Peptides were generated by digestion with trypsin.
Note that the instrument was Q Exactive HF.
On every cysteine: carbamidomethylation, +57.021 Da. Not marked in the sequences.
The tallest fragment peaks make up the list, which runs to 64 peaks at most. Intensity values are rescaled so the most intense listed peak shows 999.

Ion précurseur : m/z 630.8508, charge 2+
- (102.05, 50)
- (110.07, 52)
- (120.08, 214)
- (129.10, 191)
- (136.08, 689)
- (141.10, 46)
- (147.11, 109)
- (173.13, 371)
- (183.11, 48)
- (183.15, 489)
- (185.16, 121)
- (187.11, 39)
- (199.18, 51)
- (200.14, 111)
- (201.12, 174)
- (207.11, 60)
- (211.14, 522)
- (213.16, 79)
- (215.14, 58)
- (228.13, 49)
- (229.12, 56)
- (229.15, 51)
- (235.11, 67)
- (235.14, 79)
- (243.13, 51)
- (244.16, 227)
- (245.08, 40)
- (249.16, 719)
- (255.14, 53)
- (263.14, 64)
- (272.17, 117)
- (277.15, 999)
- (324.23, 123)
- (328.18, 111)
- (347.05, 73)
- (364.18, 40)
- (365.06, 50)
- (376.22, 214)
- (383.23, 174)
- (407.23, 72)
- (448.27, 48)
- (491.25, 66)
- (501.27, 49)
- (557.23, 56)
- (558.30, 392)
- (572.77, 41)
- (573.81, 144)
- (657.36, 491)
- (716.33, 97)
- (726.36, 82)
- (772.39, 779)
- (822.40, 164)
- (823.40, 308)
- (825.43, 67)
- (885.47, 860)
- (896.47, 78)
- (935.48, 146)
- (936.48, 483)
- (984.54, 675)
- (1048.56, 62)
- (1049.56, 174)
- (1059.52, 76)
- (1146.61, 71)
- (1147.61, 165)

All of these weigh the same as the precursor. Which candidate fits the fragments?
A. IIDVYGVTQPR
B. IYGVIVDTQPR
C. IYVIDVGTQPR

C, i.e. IYVIDVGTQPR.

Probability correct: 99%
Marked peaks: 272.17 -> y2 | 501.27 -> y4 | 558.30 -> y5 | 657.36 -> y6 | 772.39 -> y7 | 885.47 -> y8 | 984.54 -> y9 | 1147.61 -> y10 | 277.15 -> b2 | 376.22 -> b3 | 255.14 -> y2-NH3 | 249.16 -> a2 | 185.16 -> internal VI-CO | 201.12 -> internal ID-CO | 213.16 -> internal VI | 229.12 -> internal ID | 235.14 -> internal YV-CO | 263.14 -> internal YV | 328.18 -> internal VID | 491.25 -> internal YVID | 136.08 -> imm. Y